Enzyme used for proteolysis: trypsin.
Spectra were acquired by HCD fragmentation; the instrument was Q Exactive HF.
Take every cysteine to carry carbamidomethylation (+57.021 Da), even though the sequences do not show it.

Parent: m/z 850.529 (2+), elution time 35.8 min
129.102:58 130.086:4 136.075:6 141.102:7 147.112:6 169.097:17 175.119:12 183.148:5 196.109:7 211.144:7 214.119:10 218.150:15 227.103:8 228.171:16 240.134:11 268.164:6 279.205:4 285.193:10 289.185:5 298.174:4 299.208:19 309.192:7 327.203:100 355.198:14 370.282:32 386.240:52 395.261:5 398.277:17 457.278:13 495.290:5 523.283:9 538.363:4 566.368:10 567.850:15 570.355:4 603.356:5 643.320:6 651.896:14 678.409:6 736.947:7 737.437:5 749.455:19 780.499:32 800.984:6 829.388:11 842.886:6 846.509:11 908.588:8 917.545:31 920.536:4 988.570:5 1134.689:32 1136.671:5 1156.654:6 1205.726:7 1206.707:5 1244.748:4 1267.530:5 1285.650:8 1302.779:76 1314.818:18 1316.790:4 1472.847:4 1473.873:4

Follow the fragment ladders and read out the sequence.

The precursor is at m/z 850.529, its charge is 2+, and its neutral mass is 1699.043 Da.

y series, C-terminal end first, starting from the mass of water plus a proton (19.018):
y1 147.112: +128.094 = K
y2 218.150: +71.038 = A
y3 289.185: +71.035 = A
y4 386.240: +97.055 = P
y5 457.278: +71.038 = A
y6 570.355: +113.077 = L/I
y8 780.499: +210.144 = a gap (could be L/I + P, in either order)
y9 908.588: +128.089 = K
y11 1134.689: +226.101 = a gap (could be E + P, in either order)
y12 1205.726: +71.037 = A
y13 1302.779: +97.053 = P
Remainder from the last y ion to MH+: 397.27 = residues not identified by this step

Reading the b ions from the N-terminus, with a proton (1.007) as the start:
b2 228.171: +227.164 = a gap (could be K + V, in either order)
b3 285.193: +57.022 = G
b4 398.277: +113.084 = L/I
b6 566.368: +168.091 = a gap (could be A + P, in either order)
b? 1314.818: +748.450 = residues not identified by this step

These steps get as far as <gap 227.164>GLPA<gap 226.101>K<gap 210.144>LAPAAK, leaving the gaps open. Each L may be isoleucine.

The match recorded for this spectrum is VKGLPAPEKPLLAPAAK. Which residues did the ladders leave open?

227.164 = VK (calculated 227.163)
226.101 = PE (calculated 226.095)
210.144 = PL (calculated 210.137)
Calculated mass 1699.040 Da; observed 1699.043 Da.

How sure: high, 99%
Peak annotations: 129.102 y1-18, 130.086 y1-17, 141.102 int(PA-28), 147.112 y1, 169.097 int(PA), 211.144 b2-17, 218.150 y2, 227.103 int(PE), 228.171 b2, 240.134 int(APA), 268.164 b3-17, 285.193 b3, 289.185 y3, 299.208 int(KGL), 355.198 int(PEK), 370.282 a4, 386.240 y4, 398.277 b4, 457.278 y5, 566.368 b6, 567.850 y11(2+), 570.355 y6, 651.896 y13(2+), 736.947 y15(2+), 780.499 y8, 800.984 y16(2+), 908.588 y9, 1134.689 y11, 1205.726 y12, 1302.779 y13, 1314.818 b13